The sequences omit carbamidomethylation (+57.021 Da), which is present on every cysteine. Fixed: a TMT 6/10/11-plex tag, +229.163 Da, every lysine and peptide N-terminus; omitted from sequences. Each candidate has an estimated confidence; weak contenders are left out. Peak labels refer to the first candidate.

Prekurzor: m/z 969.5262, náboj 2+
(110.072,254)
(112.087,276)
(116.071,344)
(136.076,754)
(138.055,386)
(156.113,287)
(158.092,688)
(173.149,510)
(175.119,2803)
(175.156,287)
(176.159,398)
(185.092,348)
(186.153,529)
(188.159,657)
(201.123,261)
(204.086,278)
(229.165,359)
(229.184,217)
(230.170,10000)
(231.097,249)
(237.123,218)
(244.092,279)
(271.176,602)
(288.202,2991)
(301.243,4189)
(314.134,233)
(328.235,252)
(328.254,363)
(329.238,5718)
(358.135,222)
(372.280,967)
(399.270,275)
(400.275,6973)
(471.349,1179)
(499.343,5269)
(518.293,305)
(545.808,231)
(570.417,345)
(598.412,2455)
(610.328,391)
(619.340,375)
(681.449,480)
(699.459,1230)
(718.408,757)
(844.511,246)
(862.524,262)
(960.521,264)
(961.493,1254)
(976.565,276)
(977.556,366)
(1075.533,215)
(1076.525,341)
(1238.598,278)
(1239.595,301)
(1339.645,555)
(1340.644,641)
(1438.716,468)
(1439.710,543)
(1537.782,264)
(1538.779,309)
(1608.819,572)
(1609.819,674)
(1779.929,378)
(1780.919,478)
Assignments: {"cleaved tag": 230.17, "b2": 400.28, "b1": 329.24, "b3": 499.34, "a1": 301.24, "y2": 288.20, "y1": 175.12, "b4": 598.41, "y8": 961.49, "b5": 699.46, "a3": 471.35, "a2": 372.28, "y6": 718.41, "immonium Y": 136.08, "y1-NH3": 158.09, "y14 M+1": 1609.82, "y11 M+1": 1340.64, "y2-NH3": 271.18, "y14": 1608.82, "y11": 1339.65, "y12 M+1": 1439.71, "b5-H2O": 681.45, "y12": 1438.72, "y5": 619.34, "a4": 570.42, "y13 M+1": 1538.78, "y4": 518.29, "y10 M+1": 1239.60, "internal NE": 244.09, "y10": 1238.60, "immonium R-NH3": 112.09, "b7": 976.57, "prec-NH3++": 960.52, "y13": 1537.78, "b6": 862.52, "internal VT": 201.12, "internal TE": 231.10, "b6-H2O": 844.51, "internal NNE": 358.14, "y9": 1075.53}
Proposed sequence: VAVVTYNNEVTTEIR with an M+1 precursor
Confidence in the match: 0.90
Mods: only the fixed ones; Chemical formula: C82[13C]4H142N21[15N]O28; Calculated monoisotopic mass: 1936.0468 Da; Explained intensity: 87%; Bonds covered: 12 of 14; From protein: Collagen alpha-3(VI) chain (COL6A3, P12111); Protein positions: 2445-2459; Measured neutral mass: 1937.038 Da (M+1 peak); Order not shown by the fragments: N8-E9, T12-E13

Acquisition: The sample derives from Homo sapiens. Experimental condition: run type: fraction series; material: corneal stroma tissue (surgical lenticule); clinical group: myopia; tmt channels: low myopia (3 pools) and high myopia (3 pools); fraction: fraction 5. Digest: trypsin. Mass spectrometer Q Exactive, fragmentation HCD.